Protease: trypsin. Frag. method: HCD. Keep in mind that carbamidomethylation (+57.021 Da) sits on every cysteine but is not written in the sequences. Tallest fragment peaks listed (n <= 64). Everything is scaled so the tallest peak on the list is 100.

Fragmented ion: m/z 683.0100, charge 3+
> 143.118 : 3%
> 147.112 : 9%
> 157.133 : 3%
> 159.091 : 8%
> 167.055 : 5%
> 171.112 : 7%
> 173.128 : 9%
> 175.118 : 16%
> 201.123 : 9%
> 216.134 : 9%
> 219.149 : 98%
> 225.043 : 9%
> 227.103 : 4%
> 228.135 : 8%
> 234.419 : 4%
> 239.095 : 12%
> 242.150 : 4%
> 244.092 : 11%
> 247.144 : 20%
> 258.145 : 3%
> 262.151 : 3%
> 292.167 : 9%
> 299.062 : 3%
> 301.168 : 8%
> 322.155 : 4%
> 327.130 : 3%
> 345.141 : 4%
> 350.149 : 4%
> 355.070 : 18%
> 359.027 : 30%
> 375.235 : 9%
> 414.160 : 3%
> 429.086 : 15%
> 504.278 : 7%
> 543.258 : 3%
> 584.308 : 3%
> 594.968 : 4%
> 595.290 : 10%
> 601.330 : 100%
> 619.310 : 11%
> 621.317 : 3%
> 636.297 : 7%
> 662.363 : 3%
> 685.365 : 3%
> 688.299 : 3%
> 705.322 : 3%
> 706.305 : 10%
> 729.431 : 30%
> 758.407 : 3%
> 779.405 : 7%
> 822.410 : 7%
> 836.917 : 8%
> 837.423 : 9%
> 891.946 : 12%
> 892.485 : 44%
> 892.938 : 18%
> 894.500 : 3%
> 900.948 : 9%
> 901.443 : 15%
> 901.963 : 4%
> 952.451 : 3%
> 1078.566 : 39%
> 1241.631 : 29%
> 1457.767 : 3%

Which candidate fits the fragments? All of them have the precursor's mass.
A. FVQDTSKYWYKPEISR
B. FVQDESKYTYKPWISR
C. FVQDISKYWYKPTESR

(A)
The number of matched b and y ions is 15 for A, 8 for B and 6 for C.

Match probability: 0.90
Ions assigned: Imm-W at 159.091, internal IS-CO at 173.128, y1 at 175.118, internal IS at 201.123, internal SK at 216.134, a2 at 219.149, internal PE at 227.103, internal VQ at 228.135, internal QD at 244.092, b2 at 247.144, y2 at 262.151, y5-H2O++ at 292.167, y5++ at 301.168, internal YW-CO at 322.155, internal QDT-H2O at 327.130, internal QDT at 345.141, internal YW at 350.149, y3 at 375.235, y4 at 504.278, y5-NH3 at 584.308, y5 at 601.330, y9++ at 621.317, y10++ at 685.365, y6 at 729.431, y12++ at 779.405, y14-H2O++ at 891.946, y7 at 892.485, y14++ at 900.948, y14++ isotope at 901.443, y8 at 1078.566, y9 at 1241.631